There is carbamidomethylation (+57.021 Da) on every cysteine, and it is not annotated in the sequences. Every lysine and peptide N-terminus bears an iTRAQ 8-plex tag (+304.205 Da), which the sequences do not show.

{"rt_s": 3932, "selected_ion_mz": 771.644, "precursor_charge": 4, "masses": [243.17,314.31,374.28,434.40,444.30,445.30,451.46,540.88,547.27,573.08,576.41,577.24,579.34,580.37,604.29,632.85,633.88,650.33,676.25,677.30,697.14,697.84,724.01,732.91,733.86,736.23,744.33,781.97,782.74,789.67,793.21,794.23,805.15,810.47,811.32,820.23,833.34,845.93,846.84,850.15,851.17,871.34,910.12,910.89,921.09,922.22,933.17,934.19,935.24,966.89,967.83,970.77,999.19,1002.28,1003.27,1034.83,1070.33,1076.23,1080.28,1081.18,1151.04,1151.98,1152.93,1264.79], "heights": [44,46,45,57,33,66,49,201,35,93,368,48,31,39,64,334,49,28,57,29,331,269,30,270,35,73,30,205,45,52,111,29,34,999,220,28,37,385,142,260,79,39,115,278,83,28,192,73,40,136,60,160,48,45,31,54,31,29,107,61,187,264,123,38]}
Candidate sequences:
1. ELEEQFALEAGGYQAGAARLEEELR (confidence 90%)
Calculated monoisotopic mass: 3082.5514 Da
Backbone bonds with an ion: 15 of 24
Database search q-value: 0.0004
Measured neutral mass: 3082.547 Da
Residues the ladder does not order: E1-L2, Q14-A15, G16-A17, R19-R25
Ion assignments:
- 781.97: y14^2+
- 810.47: y15^2+
- 845.93: y16^2+
- 910.89: y17^2+
- 966.89: y18^2+
- 1002.28: y19^2+
- 547.27: b2
- 676.25: b3
- 805.15: b4
- 933.17: b5
- 1080.28: b6
- 576.41: b7^2+
- 632.85: b8^2+
- 697.14: b9^2+
- 732.91: b10^2+
- 789.67: b12^2+
- 871.34: b13^2+
- 970.77: b15^2+
- 1034.83: b17^2+
- 1070.33: b18^2+
- 540.88: b6^2+ or y15^3+
- 677.30: b3 isotope
- 934.19: b5 isotope
- 1081.18: b6 isotope

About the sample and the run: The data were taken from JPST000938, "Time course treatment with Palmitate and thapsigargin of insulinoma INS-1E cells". The analysed material came from Rattus rattus. Recorded for this sample: material: INS-1E insulinoma cells; strain: INS-1E. The peptides result from digestion with trypsin. Recorded with CID fragmentation (instrument: LTQ Orbitrap Velos). The fragment scans are low resolution (about ±0.5 m/z).